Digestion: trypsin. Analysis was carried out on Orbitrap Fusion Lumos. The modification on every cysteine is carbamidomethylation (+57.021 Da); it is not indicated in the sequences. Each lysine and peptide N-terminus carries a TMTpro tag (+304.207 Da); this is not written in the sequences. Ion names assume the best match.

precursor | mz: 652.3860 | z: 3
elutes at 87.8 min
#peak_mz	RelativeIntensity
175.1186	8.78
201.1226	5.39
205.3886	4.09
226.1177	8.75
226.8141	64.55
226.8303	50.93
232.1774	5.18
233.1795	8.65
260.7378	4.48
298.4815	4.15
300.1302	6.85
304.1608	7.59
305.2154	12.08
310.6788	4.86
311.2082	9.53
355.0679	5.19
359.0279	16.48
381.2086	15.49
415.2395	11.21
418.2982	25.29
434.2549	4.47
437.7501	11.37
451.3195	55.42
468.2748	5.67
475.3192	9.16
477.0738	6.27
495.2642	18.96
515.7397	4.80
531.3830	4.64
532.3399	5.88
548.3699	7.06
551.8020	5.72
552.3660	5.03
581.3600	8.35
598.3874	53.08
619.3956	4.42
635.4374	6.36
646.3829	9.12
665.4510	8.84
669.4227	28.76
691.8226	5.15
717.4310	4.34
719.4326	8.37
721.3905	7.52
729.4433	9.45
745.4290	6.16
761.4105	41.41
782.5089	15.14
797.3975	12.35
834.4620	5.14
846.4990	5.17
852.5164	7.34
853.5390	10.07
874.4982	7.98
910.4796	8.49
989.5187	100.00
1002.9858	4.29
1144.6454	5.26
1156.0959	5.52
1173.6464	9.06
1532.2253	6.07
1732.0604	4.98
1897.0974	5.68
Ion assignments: y1 +K 451.3195; y2 +F 598.3874; y3 +A 669.4227; y4 +L 782.5089; y5 +A 853.5390; b1 +I 418.2982; b2 +G 475.3192; b3 +G 532.3399; b4 +N 646.3829; b5 +D 761.4105; b6 +L 874.4982; b7 +D 989.5187; b9 +IA 1173.6464; y2-17 581.3600; a6 846.4990; whole tag 305.2154
Interpretation: IGGNDLDIALAFK
Est. probability: 99%
PTMs: only the fixed ones; Molecular formula: C77[13C]14H149N17[15N]4O25; Calculated monoisotopic mass: 1954.1385 Da; Matched intensity: 47%; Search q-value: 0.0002